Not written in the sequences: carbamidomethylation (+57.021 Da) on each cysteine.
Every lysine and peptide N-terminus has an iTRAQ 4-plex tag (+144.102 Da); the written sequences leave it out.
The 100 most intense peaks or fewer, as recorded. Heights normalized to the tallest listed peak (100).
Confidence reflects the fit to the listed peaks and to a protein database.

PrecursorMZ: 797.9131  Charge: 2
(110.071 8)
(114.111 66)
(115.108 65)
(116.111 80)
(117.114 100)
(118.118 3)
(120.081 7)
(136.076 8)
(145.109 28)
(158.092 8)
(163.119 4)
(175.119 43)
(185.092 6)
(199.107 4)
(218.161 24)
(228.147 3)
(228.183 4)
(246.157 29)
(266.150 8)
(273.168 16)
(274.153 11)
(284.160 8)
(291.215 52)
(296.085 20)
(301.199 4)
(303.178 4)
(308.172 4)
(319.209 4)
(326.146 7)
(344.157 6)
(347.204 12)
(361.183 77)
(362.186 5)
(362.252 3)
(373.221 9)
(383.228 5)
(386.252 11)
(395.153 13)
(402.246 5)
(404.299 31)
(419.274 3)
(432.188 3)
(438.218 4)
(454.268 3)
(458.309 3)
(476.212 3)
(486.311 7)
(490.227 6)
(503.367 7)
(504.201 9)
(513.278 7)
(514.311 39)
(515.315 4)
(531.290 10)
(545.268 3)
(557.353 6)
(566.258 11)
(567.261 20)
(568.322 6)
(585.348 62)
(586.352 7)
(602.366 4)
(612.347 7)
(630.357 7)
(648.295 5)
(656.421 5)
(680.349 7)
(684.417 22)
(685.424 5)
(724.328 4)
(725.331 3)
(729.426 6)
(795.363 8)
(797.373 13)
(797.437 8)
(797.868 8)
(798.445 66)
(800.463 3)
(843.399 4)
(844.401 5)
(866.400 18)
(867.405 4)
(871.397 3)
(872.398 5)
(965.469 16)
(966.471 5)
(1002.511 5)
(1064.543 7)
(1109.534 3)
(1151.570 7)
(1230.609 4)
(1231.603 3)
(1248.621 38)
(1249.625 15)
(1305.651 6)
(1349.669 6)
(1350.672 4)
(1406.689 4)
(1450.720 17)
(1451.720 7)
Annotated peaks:
114.111: tag reporter
115.108: tag reporter
116.111: tag reporter
117.114: tag reporter
118.118: tag reporter M+1
120.081: immonium F
145.109: cleaved tag
158.092: y1-NH3
175.119: y1
218.161: a1
246.157: b1
266.150: internal PSV-H2O
284.160: internal PSV
319.209: a2
344.157: y3-NH3
347.204: b2
361.183: y3
362.186: y3 M+1
383.228: internal PSVV
454.268: internal PSVVA
476.212: y4
513.278: b4-H2O
531.290: b4
602.366: a5
612.347: b5-H2O
630.357: b5
648.295: y6
729.426: b6
795.363: y7
800.463: b7
866.400: y8
867.405: y8 M+1
965.469: y9
966.471: y9 M+1
1064.543: y10
1151.570: y11
1230.609: y12-H2O
1231.603: y12-H2O M+1
1248.621: y12
1249.625: y12 M+1
1349.669: y13
1350.672: y13 M+1
Matches:
1. TTPSVVAFTADGER	secure
PTMs: only the fixed ones
Monoisotopic mass: 1593.8120 Da
Matched intensity: 55%
Bond coverage: 11 of 13
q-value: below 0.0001
Taxon: Mus musculus
Measured neutral mass: 1593.812 Da

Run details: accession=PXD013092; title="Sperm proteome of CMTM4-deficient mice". The specimen is from Mus musculus. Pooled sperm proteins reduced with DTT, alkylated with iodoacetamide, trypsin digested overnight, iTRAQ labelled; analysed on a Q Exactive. Sample details: material: sperm; itraq mix: Cmtm4 knockout and wild type. Digestion protease: trypsin. Run on Q Exactive.